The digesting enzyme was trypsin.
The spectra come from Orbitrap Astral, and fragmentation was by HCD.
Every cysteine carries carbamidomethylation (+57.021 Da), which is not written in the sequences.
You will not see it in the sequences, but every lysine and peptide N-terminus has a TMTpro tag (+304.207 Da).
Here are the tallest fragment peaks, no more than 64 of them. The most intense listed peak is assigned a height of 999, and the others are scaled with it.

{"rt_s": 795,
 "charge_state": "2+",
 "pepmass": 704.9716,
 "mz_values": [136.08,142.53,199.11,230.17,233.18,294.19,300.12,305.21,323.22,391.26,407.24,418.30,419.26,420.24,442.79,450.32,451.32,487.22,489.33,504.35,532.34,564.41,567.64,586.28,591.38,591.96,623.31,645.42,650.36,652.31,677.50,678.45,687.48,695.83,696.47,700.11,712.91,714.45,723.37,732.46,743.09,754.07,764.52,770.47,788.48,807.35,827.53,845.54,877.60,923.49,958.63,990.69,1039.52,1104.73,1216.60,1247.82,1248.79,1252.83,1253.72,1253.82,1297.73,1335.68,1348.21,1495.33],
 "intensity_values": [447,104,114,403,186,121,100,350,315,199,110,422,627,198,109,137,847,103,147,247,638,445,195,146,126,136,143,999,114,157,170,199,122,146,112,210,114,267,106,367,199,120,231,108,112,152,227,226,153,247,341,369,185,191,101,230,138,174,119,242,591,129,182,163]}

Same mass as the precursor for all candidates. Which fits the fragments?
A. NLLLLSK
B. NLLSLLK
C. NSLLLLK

Option: B; peptide: NLLSLLK. Tally of matched b and y ions: 8 for A, 12 for B and 8 for C.

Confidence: almost certain, 99%
Explained peaks:
| m/z | ion |
|---|---|
| 645.42 | b3 |
| 451.32 | y1 |
| 532.34 | b2 |
| 419.26 | b1 |
| 564.41 | y2 |
| 990.69 | y6 |
| 732.46 | b4 |
| 305.21 | cleaved tag |
| 958.63 | b6 |
| 714.45 | b4-H2O |
| 504.35 | a2 |
| 764.52 | y4 |
| 827.53 | b5-H2O |
| 845.54 | b5 |
| 391.26 | a1 |
| 677.50 | y3 |
| 877.60 | y5 |
| 696.47 | precursor-NH3++ |